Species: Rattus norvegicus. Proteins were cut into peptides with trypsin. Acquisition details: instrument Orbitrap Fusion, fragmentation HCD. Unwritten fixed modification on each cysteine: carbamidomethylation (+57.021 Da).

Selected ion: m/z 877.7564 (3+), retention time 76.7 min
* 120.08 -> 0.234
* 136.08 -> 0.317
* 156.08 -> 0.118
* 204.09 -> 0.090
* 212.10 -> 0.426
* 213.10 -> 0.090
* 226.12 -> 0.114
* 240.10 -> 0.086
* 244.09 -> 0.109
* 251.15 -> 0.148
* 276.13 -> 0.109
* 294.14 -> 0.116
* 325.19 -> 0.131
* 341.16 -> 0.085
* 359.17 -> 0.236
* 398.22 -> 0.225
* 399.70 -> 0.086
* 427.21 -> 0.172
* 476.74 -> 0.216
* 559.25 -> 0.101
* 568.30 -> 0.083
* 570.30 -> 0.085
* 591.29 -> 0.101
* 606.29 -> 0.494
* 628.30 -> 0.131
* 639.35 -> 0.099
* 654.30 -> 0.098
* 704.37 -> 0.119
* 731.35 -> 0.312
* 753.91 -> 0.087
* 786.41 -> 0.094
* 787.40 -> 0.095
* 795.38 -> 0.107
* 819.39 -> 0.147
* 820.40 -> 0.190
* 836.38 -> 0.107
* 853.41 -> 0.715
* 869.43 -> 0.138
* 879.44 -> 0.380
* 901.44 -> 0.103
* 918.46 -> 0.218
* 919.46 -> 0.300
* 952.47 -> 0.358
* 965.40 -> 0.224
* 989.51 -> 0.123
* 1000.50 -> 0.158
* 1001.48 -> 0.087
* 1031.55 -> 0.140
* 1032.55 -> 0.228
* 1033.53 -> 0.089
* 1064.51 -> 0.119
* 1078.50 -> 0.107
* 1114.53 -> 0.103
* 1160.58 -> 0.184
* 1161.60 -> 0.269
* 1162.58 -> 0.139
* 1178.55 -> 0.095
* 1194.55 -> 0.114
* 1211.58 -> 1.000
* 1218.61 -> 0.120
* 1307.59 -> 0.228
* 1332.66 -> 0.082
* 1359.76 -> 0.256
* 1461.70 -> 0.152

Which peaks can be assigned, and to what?
156.08 -> y1+, 213.10 -> y2+, 341.16 -> y3+, 628.30 -> y6+, 853.41 -> y8+, 427.21 -> y8++, 1000.50 -> y9+, 1114.53 -> y10+, 1211.58 -> y11+, 606.29 -> y11++, 568.30 -> b5+, 639.35 -> b6+, 786.41 -> b7+, 901.44 -> b8+, 1064.51 -> b9+, 1178.55 -> b10+, 1307.59 -> b11+, 212.10 -> y4-NH3++, 836.38 -> y8-NH3+, 1194.55 -> y11-NH3+, 325.19 -> b3-H2O+, 226.12 -> internal QP, 244.09 -> internal NE, 359.17 -> internal PNF, 559.25 -> internal PQAFD, 120.08 -> Imm-F, 136.08 -> Imm-Y

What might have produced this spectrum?
LTQPQAFDYNEIPNFPQSTVQGH
How sure: firm, 99%

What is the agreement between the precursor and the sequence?
Taking 877.7540 as the calculated m/z, the error equals +2.7 ppm.

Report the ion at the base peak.
The signal at m/z 1211.58 corresponds to y11+, namely the last 11 residues (PNFPQSTVQGH), charge 1+.

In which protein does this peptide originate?
Purine nucleoside phosphorylase (Pnp, P85973), residues 42 to 64.